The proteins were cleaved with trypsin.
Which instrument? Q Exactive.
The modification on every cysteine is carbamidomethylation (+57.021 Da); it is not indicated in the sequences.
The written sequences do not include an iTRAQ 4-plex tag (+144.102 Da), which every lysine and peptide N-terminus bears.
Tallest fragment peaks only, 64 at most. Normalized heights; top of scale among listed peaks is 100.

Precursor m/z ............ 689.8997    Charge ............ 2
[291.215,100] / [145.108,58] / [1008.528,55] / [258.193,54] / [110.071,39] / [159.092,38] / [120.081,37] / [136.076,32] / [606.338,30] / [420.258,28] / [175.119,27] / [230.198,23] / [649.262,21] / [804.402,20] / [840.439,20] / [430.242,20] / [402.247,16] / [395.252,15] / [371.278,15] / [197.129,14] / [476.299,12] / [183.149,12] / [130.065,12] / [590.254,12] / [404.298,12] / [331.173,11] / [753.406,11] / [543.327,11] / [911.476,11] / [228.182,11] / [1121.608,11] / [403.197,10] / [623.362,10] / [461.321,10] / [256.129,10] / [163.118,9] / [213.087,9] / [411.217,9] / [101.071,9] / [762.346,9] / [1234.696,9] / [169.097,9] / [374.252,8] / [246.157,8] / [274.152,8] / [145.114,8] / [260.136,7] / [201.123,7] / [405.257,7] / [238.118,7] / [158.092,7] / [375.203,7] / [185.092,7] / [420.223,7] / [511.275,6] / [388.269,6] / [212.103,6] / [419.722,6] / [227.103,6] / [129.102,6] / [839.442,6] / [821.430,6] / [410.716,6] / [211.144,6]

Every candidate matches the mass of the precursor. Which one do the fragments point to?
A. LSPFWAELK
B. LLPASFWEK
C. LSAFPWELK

Answer B: LLPASFWEK. Number of matched b and y ions: 4 for A, 10 for B and 4 for C.

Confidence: 99%
Fragment matches: immonium F 120.081, tag ion 145.108, immonium W 159.092, internal PA 169.097, internal LP-CO 183.149, internal LP 211.144, a1 230.198, internal PAS-H2O 238.118, internal PAS 256.129, b1 258.193, y1 291.215, b2 371.278, y2-H2O 402.247, internal PASF 403.197, y2 420.258, y3 606.338, y4 753.406, y5 840.439, y6 911.476, y7 1008.528, y8 1121.608